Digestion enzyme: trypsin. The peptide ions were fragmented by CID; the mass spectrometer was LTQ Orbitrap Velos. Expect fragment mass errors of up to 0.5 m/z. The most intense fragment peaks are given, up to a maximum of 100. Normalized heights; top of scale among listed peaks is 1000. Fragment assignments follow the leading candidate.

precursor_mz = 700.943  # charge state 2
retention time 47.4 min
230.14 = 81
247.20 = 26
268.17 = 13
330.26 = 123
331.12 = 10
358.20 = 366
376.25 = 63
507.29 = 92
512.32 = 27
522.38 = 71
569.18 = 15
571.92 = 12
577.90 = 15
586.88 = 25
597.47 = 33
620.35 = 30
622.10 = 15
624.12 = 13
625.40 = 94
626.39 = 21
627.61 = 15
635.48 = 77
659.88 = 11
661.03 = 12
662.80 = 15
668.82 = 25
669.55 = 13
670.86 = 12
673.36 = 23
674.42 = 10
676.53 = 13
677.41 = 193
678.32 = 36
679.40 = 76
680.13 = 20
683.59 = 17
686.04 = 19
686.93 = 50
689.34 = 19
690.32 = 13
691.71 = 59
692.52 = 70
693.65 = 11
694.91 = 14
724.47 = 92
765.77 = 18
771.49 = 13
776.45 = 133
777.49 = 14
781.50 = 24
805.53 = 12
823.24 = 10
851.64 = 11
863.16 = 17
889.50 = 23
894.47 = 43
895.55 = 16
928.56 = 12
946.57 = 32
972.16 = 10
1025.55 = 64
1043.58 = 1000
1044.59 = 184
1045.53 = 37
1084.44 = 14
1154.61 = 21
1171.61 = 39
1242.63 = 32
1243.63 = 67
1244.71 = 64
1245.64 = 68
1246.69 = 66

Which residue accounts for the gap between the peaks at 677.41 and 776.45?
Delta = 99.04; match: valine (V) (residue mass 99.07).

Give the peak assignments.
330.26 = a1, 358.20 = b1, 376.25 = y1, 507.29 = y2, 512.32 = b3, 522.38 = y8++, 597.47 = a4, 620.35 = y3, 625.40 = b4, 626.39 = b4 M+1, 677.41 = y4, 678.32 = y4 M+1, 724.47 = b5, 776.45 = y5, 777.49 = y5 M+1, 781.50 = b6, 889.50 = y6, 894.47 = b7, 895.55 = b7 M+1, 946.57 = y7, 1025.55 = b8, 1043.58 = y8, 1044.59 = y8 M+1

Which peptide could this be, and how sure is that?
[+229.1629]-QPGIVGLMK[+229.1629], 99%

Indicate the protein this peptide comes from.
Thymocyte nuclear protein 1 (Thyn1, Q91YJ3), residues 121 to 129.

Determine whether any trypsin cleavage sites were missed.
Missed sites: 0.

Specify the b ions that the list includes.
b1, b3, b4, b5, b6, b7 and b8.

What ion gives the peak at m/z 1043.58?
At m/z 1043.58: y8, corresponding to the last 8 residues (PGIVGLMK), charge 1+.